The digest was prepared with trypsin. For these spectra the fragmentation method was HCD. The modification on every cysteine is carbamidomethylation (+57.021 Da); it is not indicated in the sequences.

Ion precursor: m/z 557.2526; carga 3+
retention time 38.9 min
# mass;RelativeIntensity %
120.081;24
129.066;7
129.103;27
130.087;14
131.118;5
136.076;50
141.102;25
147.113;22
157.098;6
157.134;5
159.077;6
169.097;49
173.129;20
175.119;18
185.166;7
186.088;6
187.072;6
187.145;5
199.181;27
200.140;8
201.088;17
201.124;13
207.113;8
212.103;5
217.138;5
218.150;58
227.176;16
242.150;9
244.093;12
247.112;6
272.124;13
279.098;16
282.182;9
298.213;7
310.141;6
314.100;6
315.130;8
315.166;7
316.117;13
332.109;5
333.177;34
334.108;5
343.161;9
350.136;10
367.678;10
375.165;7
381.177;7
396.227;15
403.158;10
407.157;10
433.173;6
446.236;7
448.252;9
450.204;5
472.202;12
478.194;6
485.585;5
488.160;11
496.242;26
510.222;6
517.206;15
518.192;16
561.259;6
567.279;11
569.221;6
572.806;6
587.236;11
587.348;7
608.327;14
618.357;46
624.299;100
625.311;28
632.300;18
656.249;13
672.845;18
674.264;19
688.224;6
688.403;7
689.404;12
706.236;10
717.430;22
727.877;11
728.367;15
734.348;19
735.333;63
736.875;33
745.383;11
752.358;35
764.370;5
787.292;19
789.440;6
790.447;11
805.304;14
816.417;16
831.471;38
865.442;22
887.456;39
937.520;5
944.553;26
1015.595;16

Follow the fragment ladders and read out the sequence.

The precursor appears at m/z 557.2526 with charge 3+; its neutral mass is 1668.736 Da.

We read the y series from the C-terminus, starting from water plus a proton (19.018):
y1 147.113: +128.095 = K
y2 218.150: +71.037 = A
y3 333.177: +115.027 = D
y4 496.242: +163.065 = Y
y5 567.279: +71.037 = A
y6 624.299: +57.020 = G
y7 752.358: +128.059 = Q
y8 865.442: +113.084 = L/I
Step from the last y ion to MH+: 804.30 = an unresolved gap

Take a proton (1.007) as the start and read the b series from the N-terminus:
b(n) 157.098: +156.091 = a gap, perhaps R, or G + V
b(n) 272.124: +115.026 = D
b(n) 343.161: +71.037 = A
b(n) 472.202: +129.041 = E
b(n) 587.236: +115.034 = D
b(n) 674.264: +87.028 = S
b(n) 805.304: +131.040 = M

The steps fix <156.091>DAEDSMLQGAYDAK, where a mass stands for residues that they leave open. I and L are not distinguished.

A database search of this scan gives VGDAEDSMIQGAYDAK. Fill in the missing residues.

156.091: VG, 156.090 by calculation
Total: 1668.730 Da calculated, 1668.736 Da from the precursor.

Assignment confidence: confident
Interpreted peaks: 129.066 (int(GA)); 129.103 (a2); 130.087 (y1-NH3); 136.076 (imm Y); 147.113 (y1); 157.098 (b2); 159.077 (int(DA-CO)); 186.088 (int(QG)); 187.072 (int(DA)); 200.140 (y2-H2O); 201.088 (int(AE)); 201.124 (y2-NH3); 218.150 (y2); 242.150 (int(IQ)); 244.093 (int(GDA)); 272.124 (b3); 279.098 (int(YD)); 314.100 (int(EDS-H2O)); 315.166 (y3-H2O); 332.109 (int(EDS)); 333.177 (y3); 334.108 (int(DSM)); 343.161 (b4); 350.136 (int(AYD)); 367.678 (y7-H2O^2); 407.157 (int(GAYD)); 472.202 (b5); 496.242 (y4); 567.279 (y5); 569.221 (b6-H2O); 587.236 (b6); 624.299 (y6); 656.249 (b7-H2O); 674.264 (b7); 734.348 (y7-H2O); 735.333 (y7-NH3); 752.358 (y7); 787.292 (b8-H2O); 805.304 (b8); 865.442 (y8)